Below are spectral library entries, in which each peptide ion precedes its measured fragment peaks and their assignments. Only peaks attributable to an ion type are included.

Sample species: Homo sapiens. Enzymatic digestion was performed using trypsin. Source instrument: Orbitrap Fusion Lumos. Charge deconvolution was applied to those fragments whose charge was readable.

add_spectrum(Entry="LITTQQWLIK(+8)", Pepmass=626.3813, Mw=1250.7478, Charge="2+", peak_mz=np.array([137.117,155.127,175.108,185.092,187.144,199.181,203.103,215.139,227.176,268.211,328.222,381.296,428.230,462.773,504.291,567.375,695.434,806.467,823.492,853.456,871.470,924.540,1025.587,1120.661,1138.672]), i=np.array([1,5,1,1,3,39,2,1,18,5,2,3,1,2,2,5,6,1,12,2,4,19,100,2,3]), ann=["y1-18","y1","TT-28 internal","TT-18 internal","IT-28 internal","a2","TT internal","IT internal","b2","y2","b3","y3","QWL internal","y7^2+","y8-18^2+","y4","y5","y6-17","y6","b7-18","b7","y7","y8","y9-18","y9"])
Match confidence: 99%